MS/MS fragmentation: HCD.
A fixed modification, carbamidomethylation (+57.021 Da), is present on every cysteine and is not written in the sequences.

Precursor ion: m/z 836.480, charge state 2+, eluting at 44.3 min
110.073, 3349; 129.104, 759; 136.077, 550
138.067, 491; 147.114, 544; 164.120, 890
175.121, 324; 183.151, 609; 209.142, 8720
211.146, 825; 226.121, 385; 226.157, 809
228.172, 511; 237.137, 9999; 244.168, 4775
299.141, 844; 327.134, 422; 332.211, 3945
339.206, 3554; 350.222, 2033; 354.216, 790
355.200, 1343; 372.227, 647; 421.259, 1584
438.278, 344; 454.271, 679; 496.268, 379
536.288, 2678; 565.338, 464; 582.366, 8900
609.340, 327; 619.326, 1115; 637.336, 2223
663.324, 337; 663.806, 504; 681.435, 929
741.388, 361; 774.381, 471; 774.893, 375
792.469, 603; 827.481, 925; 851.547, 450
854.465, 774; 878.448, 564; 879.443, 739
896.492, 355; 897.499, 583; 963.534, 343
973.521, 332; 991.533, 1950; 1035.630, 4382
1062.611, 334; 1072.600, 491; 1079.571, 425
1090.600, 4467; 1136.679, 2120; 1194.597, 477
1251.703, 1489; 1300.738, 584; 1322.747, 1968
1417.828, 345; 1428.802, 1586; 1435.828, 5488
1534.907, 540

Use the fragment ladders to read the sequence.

The precursor is at m/z 836.480, its charge is 2+, and its neutral mass is 1670.945 Da.

The y-ion series, read from the C-terminus, with a start of 19.018 (water plus a proton):
y1 147.114: +128.096 = K
y2 244.168: +97.054 = P
y3 372.227: +128.059 = Q
y5 582.366: +210.139 = a gap, perhaps L/I + P
y6 681.435: +99.069 = V
y8 851.547: +170.112 = a gap, perhaps A + V, or G + L/I
y10 1035.630: +184.083 = a gap, perhaps P + S
y11 1136.679: +101.049 = T
y12 1251.703: +115.024 = D
y13 1322.747: +71.044 = A
y14 1435.828: +113.081 = L/I
y15 1534.907: +99.079 = V
Taking the last y ion from MH+ leaves 137.05 = H

b-ion series, N-terminus onward, starting at 1.007 (a proton):
b2 237.137: +236.130 = a gap, perhaps H + V
b3 350.222: +113.085 = L/I
b4 421.259: +71.037 = A
b5 536.288: +115.029 = D
b6 637.336: +101.048 = T
b ion 878.448: +241.112 = a stretch that the mass alone does not identify
b ion 991.533: +113.085 = L/I
b ion 1090.600: +99.067 = V
b ion 1300.738: +210.138 = a gap, perhaps L/I + P
b ion 1428.802: +128.064 = Q
Last b ion to MH+ minus water: 225.14 = a gap, perhaps K + P

Across the two ladders, b 878.448 to the complement of y 851.547: 57.03 = G

From these steps alone: HVLADT<184.083>GLV<210.138>QPK. Leu and Ile weigh the same, so both are written L.

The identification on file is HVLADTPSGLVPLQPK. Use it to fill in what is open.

The gap of 184.083 is PS, calculated 184.085.
The gap of 210.138 is PL, calculated 210.137.
The peptide's calculated mass is 1670.936 Da.

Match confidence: 99%
Identified fragments: 237.14 b(2) | 582.37 y(5) | 209.14 a(2) | 1435.83 y(14) | 244.17 y(2) | 1090.60 b(11) | 1035.63 y(10) | 332.21 b(3)-H2O | 339.21 internal PLQ | 110.07 imm(H) | 536.29 b(5) | 637.34 b(6) | 1136.68 y(11) | 350.22 b(3) | 1322.75 y(13) | 991.53 b(10) | 1428.80 b(14) | 421.26 b(4) | 1251.70 y(12) | 355.20 y(3)-NH3 | 619.33 b(6)-H2O | 681.44 y(6) | 827.48 precursor-H2O^2 | 211.15 internal PL | 226.16 y(2)-H2O | 354.22 y(3)-H2O | 129.10 y(1)-H2O | 454.27 internal PSGLV | 372.23 y(3) | 183.15 internal PL-CO | 1300.74 b(13) | 878.45 b(9) | 147.11 y(1) | 1534.91 y(15) | 565.34 y(5)-NH3 | 851.55 y(8) | 226.12 internal QP | 496.27 b(10)^2 | 1417.83 y(14)-H2O | 438.28 internal VPLQ | 963.53 a(10) | 1062.61 a(11) | 973.52 b(10)-H2O | 609.34 a(6)